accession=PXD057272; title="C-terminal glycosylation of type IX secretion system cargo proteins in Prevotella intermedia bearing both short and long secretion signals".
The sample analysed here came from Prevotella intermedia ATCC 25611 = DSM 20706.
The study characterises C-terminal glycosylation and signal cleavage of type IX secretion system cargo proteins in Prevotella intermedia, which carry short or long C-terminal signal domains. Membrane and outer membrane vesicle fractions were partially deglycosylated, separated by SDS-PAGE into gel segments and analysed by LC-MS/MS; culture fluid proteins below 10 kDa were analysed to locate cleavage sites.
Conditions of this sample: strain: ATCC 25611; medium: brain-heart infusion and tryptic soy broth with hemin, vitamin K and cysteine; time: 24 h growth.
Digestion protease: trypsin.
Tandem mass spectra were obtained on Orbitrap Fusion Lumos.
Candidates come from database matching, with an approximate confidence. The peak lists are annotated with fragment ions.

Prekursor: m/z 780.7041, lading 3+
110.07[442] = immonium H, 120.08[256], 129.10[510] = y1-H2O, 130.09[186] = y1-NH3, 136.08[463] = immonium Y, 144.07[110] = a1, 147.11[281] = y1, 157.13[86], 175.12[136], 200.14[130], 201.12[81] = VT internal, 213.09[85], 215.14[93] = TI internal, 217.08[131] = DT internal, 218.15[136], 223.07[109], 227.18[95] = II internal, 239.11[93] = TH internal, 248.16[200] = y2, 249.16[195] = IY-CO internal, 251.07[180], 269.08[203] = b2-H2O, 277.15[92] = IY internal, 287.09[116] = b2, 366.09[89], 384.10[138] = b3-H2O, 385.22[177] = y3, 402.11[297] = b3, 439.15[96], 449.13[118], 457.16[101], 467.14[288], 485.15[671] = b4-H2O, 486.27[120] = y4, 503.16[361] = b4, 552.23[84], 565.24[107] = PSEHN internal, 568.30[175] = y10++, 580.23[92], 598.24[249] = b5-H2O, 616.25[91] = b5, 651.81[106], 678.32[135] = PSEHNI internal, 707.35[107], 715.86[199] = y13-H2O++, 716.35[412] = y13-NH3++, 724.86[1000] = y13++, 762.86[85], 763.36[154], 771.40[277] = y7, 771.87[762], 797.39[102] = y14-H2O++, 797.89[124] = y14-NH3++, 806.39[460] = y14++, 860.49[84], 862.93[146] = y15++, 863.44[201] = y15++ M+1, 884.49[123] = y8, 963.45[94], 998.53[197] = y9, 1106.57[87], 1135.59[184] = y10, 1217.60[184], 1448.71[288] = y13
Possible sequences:
1. (+42.01)-EDDTIIYPSEHNIGEVTHTK (0.75)